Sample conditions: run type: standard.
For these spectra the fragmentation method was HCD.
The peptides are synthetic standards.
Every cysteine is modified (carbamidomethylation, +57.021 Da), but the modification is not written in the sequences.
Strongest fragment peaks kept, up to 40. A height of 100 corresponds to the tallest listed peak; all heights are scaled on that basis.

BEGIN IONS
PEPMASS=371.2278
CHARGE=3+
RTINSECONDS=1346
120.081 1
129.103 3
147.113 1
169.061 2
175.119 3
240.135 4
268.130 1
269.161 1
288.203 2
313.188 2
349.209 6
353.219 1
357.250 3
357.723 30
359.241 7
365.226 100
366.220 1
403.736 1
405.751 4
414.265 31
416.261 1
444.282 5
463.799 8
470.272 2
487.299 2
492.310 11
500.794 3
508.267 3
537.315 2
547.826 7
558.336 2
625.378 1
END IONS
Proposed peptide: QGVLRAQALR (very strong)
Modified residues: none
Chemical formula: C47H86N18O13
Calculated mass: 1110.6622 Da
Precursor mass error: -0.5 ppm
Explained intensity: 87%
Peak assignments: y1 +R at 175.119, y2 +L at 288.203, y3 +A at 359.241, y4 +Q at 487.299, y5 +A at 558.336, y6^2 +R at 357.723, y7^2 +L at 414.265, y8^2 +V at 463.799, y9^2 +G at 492.310, b6 at 625.378, y4-17 at 470.272, y6-17^2 at 349.209, y7-17^2 at 405.751, b2-17 at 169.061, b3-17 at 268.130, b5-17 at 537.315, b5-17^2 at 269.161, b8-18^2 at 403.736, precursor-18^3 at 365.226, internal-QAL at 313.188